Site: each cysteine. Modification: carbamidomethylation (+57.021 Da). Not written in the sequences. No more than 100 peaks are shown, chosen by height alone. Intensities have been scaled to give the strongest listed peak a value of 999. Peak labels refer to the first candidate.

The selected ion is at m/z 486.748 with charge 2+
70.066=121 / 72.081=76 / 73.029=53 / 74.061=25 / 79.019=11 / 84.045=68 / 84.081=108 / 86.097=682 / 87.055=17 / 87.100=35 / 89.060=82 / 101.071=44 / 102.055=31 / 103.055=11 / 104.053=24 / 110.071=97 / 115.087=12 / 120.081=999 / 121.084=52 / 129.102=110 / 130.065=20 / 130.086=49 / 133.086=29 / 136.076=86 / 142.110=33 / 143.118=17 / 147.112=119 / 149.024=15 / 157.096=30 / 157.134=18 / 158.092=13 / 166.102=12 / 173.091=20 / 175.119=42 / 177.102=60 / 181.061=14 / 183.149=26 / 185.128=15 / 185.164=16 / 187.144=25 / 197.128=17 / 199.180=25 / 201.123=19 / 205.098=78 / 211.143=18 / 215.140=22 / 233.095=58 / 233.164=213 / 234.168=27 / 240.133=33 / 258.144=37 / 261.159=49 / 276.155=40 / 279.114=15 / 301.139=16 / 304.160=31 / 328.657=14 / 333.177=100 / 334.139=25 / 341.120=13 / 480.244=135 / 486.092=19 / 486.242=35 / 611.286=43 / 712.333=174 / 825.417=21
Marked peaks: 147.11 [y_1], 276.16 [y_2], 333.18 [y_3], 480.24 [y_4], 611.29 [y_5], 712.33 [y_6], 825.42 [y_7], 261.16 [b_2], 129.10 [y_1-H2O], 130.09 [y_1-NH3], 258.14 [y_2-H2O], 233.16 [a_2], 177.10 [internal FG-CO], 187.14 [internal LT-CO], 197.13 [internal LT-H2O], 205.10 [internal FG], 215.14 [internal LT], 233.10 [internal TM], 279.11 [internal MF], 334.14 [internal FGE], 74.06 [imm. T], 84.05 [imm. E-H2O], 84.08 [imm. K-NH3], 86.10 [imm. L/I], 102.06 [imm. E], 104.05 [imm. M], 120.08 [imm. F], 87.10 [imm. L/I 13C], 121.08 [imm. F 13C], 234.17 [a_2 13C]
Candidate peptides: {"FLTMFGEK": 0.99}
PTMs: none; Elemental formula: C46H69N9O12S; Matched intensity: 75%; Precursor neutral mass: 971.481 Da; Residues the ladder does not order: none

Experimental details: Sample organism: Rattus norvegicus. Recorded for this sample: material: bone marrow mesenchymal stem cells (lysate); pull-down: IgG control; extract: immunoprecipitate. Proteins were cut into peptides with trypsin. Measurements were performed with Q Exactive as the instrument. Peaks come from MaxQuant's processed lists, in which most multiply charged fragments are given as 1+.